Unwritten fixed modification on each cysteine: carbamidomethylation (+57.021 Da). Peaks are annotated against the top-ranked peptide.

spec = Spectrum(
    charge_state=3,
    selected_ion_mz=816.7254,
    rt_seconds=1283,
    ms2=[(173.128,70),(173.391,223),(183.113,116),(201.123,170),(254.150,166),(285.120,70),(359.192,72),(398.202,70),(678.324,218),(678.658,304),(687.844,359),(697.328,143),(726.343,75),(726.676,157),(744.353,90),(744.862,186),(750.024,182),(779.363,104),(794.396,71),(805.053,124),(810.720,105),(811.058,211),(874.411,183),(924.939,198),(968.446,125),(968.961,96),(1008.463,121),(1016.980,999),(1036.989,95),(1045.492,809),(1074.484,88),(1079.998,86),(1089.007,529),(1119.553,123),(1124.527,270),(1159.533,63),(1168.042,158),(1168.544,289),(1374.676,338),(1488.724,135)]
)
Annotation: y_11 = 1119.553, y_14 = 1374.676, y_14^2+ = 687.844, y_15 = 1488.724, y_15^2+ = 744.862, y_16^2+ = 794.396, y_17^2+ = 874.411, y_18^2+ = 924.939, y_19^2+ = 968.446, y_20^2+ = 1016.980, y_21^2+ = 1045.492, y_22^2+ = 1089.007, y_22^3+ = 726.343, y_23^2+ = 1124.527, y_24^2+ = 1168.042, b_2 = 201.123, b_4 = 359.192, b_11 = 1074.484, y_20-NH3^2+ = 1008.463, y_21-NH3^2+ = 1036.989, y_22-H2O^2+ = 1079.998, y_24-NH3^2+ = 1159.533, b_2-H2O = 183.113, b_3-H2O = 254.150, b_5-H2O = 398.202, a_2 = 173.128, p-H2O^3+ = 810.720, p-NH3^3+ = 811.058, y_22^3+ M+1 = 726.676, y_24^2+ M+1 = 1168.544
Peptide: LSASGPSTCVNPGTGSNQCGAGIKK, confident
Chemical formula: C98H166N32O37S2
Matched intensity: 81%
Cleavages seen: 12 of 24
Species: Ferrimicrobium acidiphilum
Measured neutral mass: 2447.154 Da

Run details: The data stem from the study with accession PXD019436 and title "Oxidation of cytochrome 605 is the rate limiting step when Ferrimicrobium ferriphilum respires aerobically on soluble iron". Species of origin: Ferrimicrobium acidiphilum DSM 19497. The sample: run type: fraction series; strain: DSM 19497; material: cells; fraction: basic reverse phase fraction 07. For digestion, trypsin was used. How were the spectra acquired? On Orbitrap Fusion, using HCD.